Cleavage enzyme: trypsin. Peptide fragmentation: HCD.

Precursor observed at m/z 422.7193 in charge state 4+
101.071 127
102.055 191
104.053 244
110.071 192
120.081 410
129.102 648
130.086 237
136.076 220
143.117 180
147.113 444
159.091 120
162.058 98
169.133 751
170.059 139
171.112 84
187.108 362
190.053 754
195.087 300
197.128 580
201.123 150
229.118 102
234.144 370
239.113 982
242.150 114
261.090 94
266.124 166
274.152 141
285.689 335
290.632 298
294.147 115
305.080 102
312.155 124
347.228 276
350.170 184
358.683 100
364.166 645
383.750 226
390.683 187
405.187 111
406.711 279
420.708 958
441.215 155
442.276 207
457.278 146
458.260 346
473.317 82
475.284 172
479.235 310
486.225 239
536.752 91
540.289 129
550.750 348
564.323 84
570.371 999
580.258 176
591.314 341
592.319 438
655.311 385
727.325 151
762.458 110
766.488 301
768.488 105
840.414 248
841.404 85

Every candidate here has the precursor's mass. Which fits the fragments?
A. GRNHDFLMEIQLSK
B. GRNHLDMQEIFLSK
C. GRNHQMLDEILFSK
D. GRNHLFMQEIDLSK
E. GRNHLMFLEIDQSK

The peptide is GRNHDFLMEIQLSK (A).

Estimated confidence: 99%
Annotated peaks:
| m/z | ion |
|---|---|
| 147.11 | y1 |
| 234.14 | y2 |
| 347.23 | y3 |
| 475.28 | y4 |
| 580.26 | b5 |
| 290.63 | b5++ |
| 727.33 | b6 |
| 364.17 | b6++ |
| 840.41 | b7 |
| 420.71 | b7++ |
| 486.23 | b8++ |
| 550.75 | b9++ |
| 129.10 | y1-H2O |
| 130.09 | y1-NH3 |
| 457.28 | y4-H2O |
| 458.26 | y4-NH3 |
| 201.12 | int. LS |
| 242.15 | int. IQ |
| 261.09 | int. ME |
| 101.07 | immonium Q |
| 102.06 | immonium E |
| 104.05 | immonium M |
| 110.07 | immonium H |
| 120.08 | immonium F |